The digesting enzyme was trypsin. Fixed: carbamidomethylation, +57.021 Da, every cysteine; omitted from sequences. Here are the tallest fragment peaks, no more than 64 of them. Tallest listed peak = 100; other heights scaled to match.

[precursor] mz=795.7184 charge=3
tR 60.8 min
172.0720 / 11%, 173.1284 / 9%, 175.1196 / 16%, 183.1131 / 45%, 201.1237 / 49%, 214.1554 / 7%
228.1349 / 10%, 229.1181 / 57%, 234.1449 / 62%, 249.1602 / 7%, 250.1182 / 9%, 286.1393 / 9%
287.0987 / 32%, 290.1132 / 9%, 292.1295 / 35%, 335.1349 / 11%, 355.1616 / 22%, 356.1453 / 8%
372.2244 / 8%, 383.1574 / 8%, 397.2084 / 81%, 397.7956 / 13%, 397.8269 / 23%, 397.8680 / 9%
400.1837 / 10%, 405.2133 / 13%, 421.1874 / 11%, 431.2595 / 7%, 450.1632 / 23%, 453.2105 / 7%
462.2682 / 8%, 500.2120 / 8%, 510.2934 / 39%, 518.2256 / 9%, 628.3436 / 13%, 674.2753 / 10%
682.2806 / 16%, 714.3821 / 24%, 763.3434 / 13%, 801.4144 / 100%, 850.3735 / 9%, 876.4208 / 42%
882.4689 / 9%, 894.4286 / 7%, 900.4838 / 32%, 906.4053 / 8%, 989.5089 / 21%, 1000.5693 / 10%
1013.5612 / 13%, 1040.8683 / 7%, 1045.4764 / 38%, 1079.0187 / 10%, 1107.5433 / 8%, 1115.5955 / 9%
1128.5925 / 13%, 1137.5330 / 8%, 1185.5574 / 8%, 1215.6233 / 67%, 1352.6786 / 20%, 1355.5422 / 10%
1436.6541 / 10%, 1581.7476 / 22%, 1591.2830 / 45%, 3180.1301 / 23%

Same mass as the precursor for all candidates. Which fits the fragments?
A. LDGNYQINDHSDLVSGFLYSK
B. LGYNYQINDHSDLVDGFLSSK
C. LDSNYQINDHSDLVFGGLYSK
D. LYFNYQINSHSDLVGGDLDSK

Best fit: A
Matches among the b and y ions: 15 for A, 1 for B, 5 for C and 2 for D.

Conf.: 0.99
Interpreted peaks: 801.4144 is y(7); 397.2084 is y(3); 1215.6233 is y(11); 234.1449 is y(2); 229.1181 is b(2); 201.1237 is a(2); 510.2934 is y(4); 292.1295 is internal-YQ; 287.0987 is internal-DGN; 900.4838 is y(8); 714.3821 is y(6); 450.1632 is internal-DGNY; 1581.7476 is y(14); 1352.6786 is y(12); 1013.5612 is y(9); 405.2133 is internal-YQI; 1128.5925 is y(10); 172.0720 is internal-GN; 335.1349 is internal-GNY; 1079.0187 is y(19)++; 228.1349 is internal-IN; 674.2753 is b(6)-NH3; 1355.5422 is b(12)-NH3; 400.1837 is b(4); 882.4689 is y(8)-H2O; 286.1393 is b(3); 383.1574 is b(4)-NH3; 453.2105 is internal-HSDL